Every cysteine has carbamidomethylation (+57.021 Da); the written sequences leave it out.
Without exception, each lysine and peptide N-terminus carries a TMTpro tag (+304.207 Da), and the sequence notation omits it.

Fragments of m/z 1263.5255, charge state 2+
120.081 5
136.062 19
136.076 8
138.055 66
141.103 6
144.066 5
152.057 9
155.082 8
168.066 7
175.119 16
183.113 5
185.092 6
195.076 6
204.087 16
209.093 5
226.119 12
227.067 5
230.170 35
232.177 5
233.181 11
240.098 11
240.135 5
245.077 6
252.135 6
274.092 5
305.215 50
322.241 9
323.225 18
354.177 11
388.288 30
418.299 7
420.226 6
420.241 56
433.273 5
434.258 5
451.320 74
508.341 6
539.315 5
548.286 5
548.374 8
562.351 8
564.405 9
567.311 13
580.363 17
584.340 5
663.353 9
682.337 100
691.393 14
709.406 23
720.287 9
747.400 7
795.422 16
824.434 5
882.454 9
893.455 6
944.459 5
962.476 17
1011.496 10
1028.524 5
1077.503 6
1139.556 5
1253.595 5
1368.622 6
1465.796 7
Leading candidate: DFDISEQNDS(ph)S(ph)DEEK
Estimated confidence: high
PTMs: phosphorylation on S10 and phosphorylation on S11; Mass error: -0.7 ppm; Matched intensity: 49%; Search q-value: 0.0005; From protein: DnaJ homolog subfamily C member 1 (Dnajc1, Q61712)
Peak labels: y1 (451.320) | y2 (580.363) | y3 (709.406) | y4 (824.434) | b1 (420.241) | b2 (567.311) | b3 (682.337) | b4 (795.422) | b5 (882.454) | b6 (1011.496) | b7 (1139.556) | b8 (1253.595) | b9 (1368.622) | y2-H2O (562.351) | y3-H2O (691.393) | y5-H3PO4 (893.455) | a2 (539.315) | internal DE-H2O (227.067) | internal DE (245.077) | Imm-F (120.081) | whole tag (305.215)

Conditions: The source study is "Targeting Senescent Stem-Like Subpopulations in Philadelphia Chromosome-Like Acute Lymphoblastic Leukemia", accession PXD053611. Species sampled: Mus musculus. Sample details: run type: fraction series; material: leukemia cells from xenograft; health: CRLF2-rearranged Ph-like B-cell acute lymphoblastic leukemia; treatment: ruxolitinib in vivo; extract: TiO2 phosphopeptide enrichment; mixed channels: ruxolitinib 0, 3, 7, 28, 56 days in two xenograft models; fraction: 7. Digestion: trypsin. For these measurements the instrument was Q Exactive HF and fragmentation was done by HCD.